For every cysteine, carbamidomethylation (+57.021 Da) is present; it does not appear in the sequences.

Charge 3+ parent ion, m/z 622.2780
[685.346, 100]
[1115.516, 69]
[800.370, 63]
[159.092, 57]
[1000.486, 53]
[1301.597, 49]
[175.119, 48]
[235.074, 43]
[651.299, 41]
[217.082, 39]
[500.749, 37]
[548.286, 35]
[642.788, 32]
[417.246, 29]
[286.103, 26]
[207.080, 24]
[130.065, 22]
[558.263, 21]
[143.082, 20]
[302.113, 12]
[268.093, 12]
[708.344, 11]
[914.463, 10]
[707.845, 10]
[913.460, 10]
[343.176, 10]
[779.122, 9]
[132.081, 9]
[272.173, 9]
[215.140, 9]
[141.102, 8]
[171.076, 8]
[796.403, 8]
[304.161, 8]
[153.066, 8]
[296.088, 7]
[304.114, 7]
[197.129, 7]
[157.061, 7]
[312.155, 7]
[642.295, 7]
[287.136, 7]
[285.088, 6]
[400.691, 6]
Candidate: M[Oxidation]SSEIWDSLDHMLER
Estimated confidence: 99%
Molecular formula: C78H121N21O28S2
Monoisotopic mass: 1863.8131 Da
Precursor mass error: -0.5 ppm
Matched intensity: 85%
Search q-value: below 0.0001
Precursor neutral mass: 1863.812 Da
Residues whose order the peaks leave open: M1-S2, S3-E4
Peak labels:
[685.346, 100] (y5)
[1115.516, 69] (y9)
[800.370, 63] (y6)
[159.092, 57] (W immonium)
[1000.486, 53] (y8)
[1301.597, 49] (y10)
[175.119, 48] (y1)
[235.074, 43] (b2)
[651.299, 41] (y10^2)
[217.082, 39] (SE internal)
[500.749, 37] (y8^2)
[548.286, 35] (y4)
[642.788, 32] (y10-NH3^2)
[417.246, 29] (y3)
[286.103, 26] (SSE-H2O internal)
[207.080, 24] (a2)
[130.065, 22] (unknown)
[558.263, 21] (y9^2)
[143.082, 20] (unknown)
[302.113, 12] (WD internal)
[268.093, 12] (unknown)
[708.344, 11] (y11^2+i)
[914.463, 10] (y7+i)
[707.845, 10] (y11^2)
[913.460, 10] (y7)
[343.176, 10] (y5^2)
[779.122, 9] (unknown)
[132.081, 9] (unknown)
[272.173, 9] (unknown)
[215.140, 9] (unknown)
[141.102, 8] (unknown)
[171.076, 8] (b2-CH4SO)
[796.403, 8] (unknown)
[304.161, 8] (y2)
[153.066, 8] (unknown)
[296.088, 7] (unknown)
[304.114, 7] (SSE internal)
[197.129, 7] (unknown)
[157.061, 7] (unknown)
[312.155, 7] (unknown)
[642.295, 7] (y10-H2O^2)
[287.136, 7] (y2-NH3)
[285.088, 6] (unknown)
[400.691, 6] (y6^2)

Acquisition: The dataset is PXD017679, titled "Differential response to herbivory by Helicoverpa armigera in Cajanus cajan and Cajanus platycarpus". Sampled organism(s): Cajanus cajan. The sample: material: leaf. enzyme=trypsin. Measured on Q Exactive HF.